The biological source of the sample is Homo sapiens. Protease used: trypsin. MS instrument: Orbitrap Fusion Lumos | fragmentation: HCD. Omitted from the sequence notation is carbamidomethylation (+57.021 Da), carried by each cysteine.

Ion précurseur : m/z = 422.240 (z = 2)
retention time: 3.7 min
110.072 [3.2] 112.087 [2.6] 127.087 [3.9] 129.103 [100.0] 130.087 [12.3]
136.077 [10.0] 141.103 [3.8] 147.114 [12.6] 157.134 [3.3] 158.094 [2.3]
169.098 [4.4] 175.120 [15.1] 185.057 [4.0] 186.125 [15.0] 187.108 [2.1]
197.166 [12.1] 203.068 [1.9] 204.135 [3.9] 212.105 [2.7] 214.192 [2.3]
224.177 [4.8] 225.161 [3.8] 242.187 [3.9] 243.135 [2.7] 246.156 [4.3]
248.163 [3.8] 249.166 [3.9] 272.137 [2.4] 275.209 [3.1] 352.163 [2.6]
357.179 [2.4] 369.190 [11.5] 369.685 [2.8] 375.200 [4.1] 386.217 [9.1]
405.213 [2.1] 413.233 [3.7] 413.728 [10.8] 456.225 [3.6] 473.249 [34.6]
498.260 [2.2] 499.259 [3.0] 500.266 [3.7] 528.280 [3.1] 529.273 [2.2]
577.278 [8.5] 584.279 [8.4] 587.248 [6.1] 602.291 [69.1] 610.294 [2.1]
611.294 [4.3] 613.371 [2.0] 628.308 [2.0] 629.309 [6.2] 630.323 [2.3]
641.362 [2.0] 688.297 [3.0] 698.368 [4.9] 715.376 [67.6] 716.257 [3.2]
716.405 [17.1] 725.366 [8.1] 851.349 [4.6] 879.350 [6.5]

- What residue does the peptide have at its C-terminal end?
  Arginine (R)

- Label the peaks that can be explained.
  175.120: y1 +R | 386.217: y3 +PN | 473.249: y4 +S | 602.291: y5 +E | 715.376: y6 +L | 242.187: b2 +KL | 158.094: y1-NH3 | 272.137: y2-NH3 | 369.190: y3-NH3 | 456.225: y4-NH3 | 584.279: y5-H2O | 224.177: b2-H2O | 225.161: b2-NH3 | 214.192: a2 | 413.233: prec-H2O++ | 413.728: prec-NH3++ | 212.105: int. PN | 243.135: int. LE | 112.087: imm. R-NH3

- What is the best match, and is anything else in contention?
    KLESPNR 0.98

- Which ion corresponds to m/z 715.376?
  The ion observed at m/z 715.376 is y6. It represents the last 6 residues (LESPNR), charge 1+.

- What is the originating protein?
  Triacylglycerol hydrolase DDHD2 (DDHD2, O94830), residues 152 to 158.

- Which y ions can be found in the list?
  y1, y3, y4, y5 and y6.

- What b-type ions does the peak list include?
  b2.